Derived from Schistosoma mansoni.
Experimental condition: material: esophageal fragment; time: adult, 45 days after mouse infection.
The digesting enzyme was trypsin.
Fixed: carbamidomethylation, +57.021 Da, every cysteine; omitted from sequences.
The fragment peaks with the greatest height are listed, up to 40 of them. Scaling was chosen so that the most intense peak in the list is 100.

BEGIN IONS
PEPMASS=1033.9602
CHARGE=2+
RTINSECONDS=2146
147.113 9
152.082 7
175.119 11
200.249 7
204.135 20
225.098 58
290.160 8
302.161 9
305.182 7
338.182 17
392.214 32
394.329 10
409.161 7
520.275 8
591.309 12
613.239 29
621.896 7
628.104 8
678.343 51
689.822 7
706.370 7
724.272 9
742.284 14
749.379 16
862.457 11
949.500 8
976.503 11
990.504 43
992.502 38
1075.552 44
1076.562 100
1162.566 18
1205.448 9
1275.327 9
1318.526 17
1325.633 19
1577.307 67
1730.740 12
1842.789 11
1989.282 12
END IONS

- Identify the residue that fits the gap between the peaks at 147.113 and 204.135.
  The step is 57.022; glycine (G) has residue mass 57.021 and matches it.

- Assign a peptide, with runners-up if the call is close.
  * HSICDEYGENLASAQSTGK: very strong

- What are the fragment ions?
  147.113 y1
204.135 y2
225.098 b2
305.182 y3
338.182 b3
392.214 y4
520.275 y5
591.309 y6
613.239 b5
678.343 y7
724.272 b6-H2O
742.284 b6
749.379 y8
862.457 y9
976.503 y10
1162.566 y12
1205.448 b10
1318.526 b11
1325.633 y13

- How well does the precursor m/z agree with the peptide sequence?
  The calculated m/z is 1033.9578, so the error is +2.3 ppm.

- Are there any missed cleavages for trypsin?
  No missed cleavages.